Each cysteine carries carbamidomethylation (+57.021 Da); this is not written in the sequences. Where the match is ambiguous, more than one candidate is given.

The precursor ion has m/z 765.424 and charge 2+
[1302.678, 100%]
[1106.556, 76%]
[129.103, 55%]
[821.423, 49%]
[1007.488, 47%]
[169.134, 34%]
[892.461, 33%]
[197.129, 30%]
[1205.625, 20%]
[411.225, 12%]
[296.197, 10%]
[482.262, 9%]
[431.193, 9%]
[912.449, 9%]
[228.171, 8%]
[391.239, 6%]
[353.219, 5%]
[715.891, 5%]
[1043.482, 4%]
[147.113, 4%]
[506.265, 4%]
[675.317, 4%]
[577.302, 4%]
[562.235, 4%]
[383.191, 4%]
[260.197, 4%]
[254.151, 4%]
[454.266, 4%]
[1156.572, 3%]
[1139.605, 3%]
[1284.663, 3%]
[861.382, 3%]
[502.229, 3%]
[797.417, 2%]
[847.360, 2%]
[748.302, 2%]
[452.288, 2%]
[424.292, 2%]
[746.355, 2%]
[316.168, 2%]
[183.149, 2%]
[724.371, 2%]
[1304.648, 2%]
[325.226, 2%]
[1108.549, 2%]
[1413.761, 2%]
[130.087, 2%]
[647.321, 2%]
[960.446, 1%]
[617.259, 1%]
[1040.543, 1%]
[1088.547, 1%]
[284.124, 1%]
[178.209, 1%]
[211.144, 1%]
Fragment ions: 147.11 (y1 +K), 260.20 (y2 +L), 391.24 (y3 +M), 506.27 (y4 +D), 577.30 (y5 +A), 724.37 (y6 +F), 821.42 (y7 +P), 892.46 (y8 +A), 1007.49 (y9 +D), 1106.56 (y10 +V), 1205.63 (y11 +V), 1302.68 (y12 +P), 715.89 (y13(2+) +K), 228.17 (b2 +VK), 325.23 (b3 +P), 424.29 (b4 +V), 1139.61 (b11), 129.10 (y1-H2O), 130.09 (y1-NH3), 1088.55 (y10-H2O), 1284.66 (y12-H2O), 211.14 (b2-NH3), 169.13 (int(PV-CO)), 197.13 (int(PV)), 284.12 (int(DAP)), 296.20 (int(PVV)), 316.17 (int(APF)), 383.19 (int(VDAP)), 411.23 (int(PVVD)), 431.19 (int(DAPF)), 482.26 (int(PVVDA)), 562.24 (int(PFADM)), 675.32 (int(PFADML))
Plausible peptides:
#1 VKPVVDAPFADMLK - high, 99%
Mods: none
Monoisotopic mass: 1528.8323 Da
Matched intensity: 90%
Bond coverage: 13 of 13
Protein: Surfeit locus protein 6 homolog (LOC113492577, A0A7E5VC54)

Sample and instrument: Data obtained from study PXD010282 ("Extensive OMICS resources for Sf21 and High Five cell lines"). The study covers Spodoptera frugiperda and Trichoplusia ni. Recorded for this sample: strain: High Five; material: cells; extract: tryptic peptides, high pH reversed-phase prefractionated; method: MaxQuant Andromeda peak list, HCD FTMS. Digested with trypsin. Processing: isotope clusters collapsed and converted to charge 1; other peaks left as measured.